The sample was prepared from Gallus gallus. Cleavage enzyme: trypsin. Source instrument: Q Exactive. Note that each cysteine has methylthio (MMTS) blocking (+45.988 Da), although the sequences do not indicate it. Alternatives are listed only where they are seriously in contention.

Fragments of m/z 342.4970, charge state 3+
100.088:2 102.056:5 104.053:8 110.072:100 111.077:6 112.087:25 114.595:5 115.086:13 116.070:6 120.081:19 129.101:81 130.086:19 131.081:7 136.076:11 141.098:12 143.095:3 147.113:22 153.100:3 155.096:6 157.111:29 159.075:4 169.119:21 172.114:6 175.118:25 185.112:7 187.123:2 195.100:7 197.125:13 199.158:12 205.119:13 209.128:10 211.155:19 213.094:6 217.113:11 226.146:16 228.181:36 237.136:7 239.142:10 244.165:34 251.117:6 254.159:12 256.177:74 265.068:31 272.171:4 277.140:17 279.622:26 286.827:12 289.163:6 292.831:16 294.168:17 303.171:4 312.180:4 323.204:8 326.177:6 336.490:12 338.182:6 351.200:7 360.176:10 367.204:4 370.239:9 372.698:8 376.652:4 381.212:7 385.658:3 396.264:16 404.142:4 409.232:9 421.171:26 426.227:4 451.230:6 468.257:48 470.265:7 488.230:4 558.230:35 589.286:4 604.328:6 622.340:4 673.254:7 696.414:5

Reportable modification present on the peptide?
No.

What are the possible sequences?
RVPDHRPC [secure, 99%]

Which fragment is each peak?
immonium H 110.072 | immonium H M+1 111.077 | immonium R-NH3 112.087 | b2-NH3++ 120.081 | a2 228.181 | b2 256.177 | y2 265.068 | prec-H2O+++ 336.490 | b6-NH3++ 372.698 | y6-H2O++ 376.652 | b6++ 381.212 | y6++ 385.658 | y3-NH3 404.142 | y3 421.171 | b4-NH3 451.230 | b4 468.257 | y4 558.230 | y5 673.254

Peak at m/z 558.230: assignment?
The ion observed at m/z 558.230 is y4. It represents the last 4 residues (HRPC), charge 1+.

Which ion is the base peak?
The peak at m/z 110.072 is assigned to immonium H, which represents the immonium ion of histidine.

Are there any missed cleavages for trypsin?
The peptide has 1, after R1.

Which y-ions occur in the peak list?
y2, y3, y4, y5 and y6.